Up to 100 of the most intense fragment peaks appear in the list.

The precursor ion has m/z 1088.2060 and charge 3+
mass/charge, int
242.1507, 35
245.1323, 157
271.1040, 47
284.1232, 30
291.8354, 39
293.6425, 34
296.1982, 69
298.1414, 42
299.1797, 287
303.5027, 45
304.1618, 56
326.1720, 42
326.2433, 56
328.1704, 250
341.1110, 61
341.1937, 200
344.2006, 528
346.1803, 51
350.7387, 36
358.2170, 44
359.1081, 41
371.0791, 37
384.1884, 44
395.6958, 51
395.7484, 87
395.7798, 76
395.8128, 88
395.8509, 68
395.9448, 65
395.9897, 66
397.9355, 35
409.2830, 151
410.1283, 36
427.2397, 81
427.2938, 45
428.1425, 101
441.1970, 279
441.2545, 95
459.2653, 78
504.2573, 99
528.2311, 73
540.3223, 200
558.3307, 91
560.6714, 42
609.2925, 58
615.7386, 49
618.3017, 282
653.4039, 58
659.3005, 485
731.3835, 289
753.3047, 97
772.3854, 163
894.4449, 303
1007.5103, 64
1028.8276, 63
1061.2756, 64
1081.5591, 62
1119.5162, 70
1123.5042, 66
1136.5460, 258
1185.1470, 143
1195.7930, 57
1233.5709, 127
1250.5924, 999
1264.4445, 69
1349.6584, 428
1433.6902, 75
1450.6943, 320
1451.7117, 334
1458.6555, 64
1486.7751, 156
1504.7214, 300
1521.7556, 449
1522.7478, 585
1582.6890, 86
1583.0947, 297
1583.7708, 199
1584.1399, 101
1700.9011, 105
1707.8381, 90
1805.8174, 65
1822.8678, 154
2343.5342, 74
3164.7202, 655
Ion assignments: 341.1937 -> y3+, 504.2573 -> y4+, 618.3017 -> y5+, 731.3835 -> y6+, 894.4449 -> y7+, 1136.5460 -> y9+, 1250.5924 -> y10+, 1349.6584 -> y11+, 1450.6943 -> y12+, 1521.7556 -> y13+, 1707.8381 -> y15+, 1822.8678 -> y16+, 344.2006 -> b3+, 558.3307 -> b5+, 1119.5162 -> y9-NH3+, 1233.5709 -> y10-NH3+, 1433.6902 -> y12-NH3+, 1504.7214 -> y13-NH3+, 1451.7117 -> y26-NH3++, 540.3223 -> b5-H2O+, 653.4039 -> b6-H2O+, 242.1507 -> int. LQ, 245.1323 -> int. LM, 326.1720 -> int. PDI, 328.1704 -> int. MLT-H2O, 346.1803 -> int. MLT, 358.2170 -> int. LML, 441.1970 -> int. PDID, 459.2653 -> int. LMLT, 528.2311 -> int. PDIDS, 1522.7478 -> y13+ isotope
Candidates: {"VLMLTLQNDSPDIDSVATVNNQYLNYGHK": "almost certain, 99%"}
PTMs: none
Chemical formula: C142H224N38O48S
Calculated mass: 3261.5976 Da
Precursor mass error: -0.4 ppm
Backbone bonds with an ion: 14 of 28
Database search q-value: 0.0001
Protein match: non-specific serine/threonine protein kinase (G4LW63)
Position in protein: 249-277
Organism: Schistosoma mansoni
Precursor neutral mass: 3261.596 Da

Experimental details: Sample from Schistosoma mansoni. Sample conditions: material: esophageal fragment; time: adult, 45 days after mouse infection. Protease: trypsin.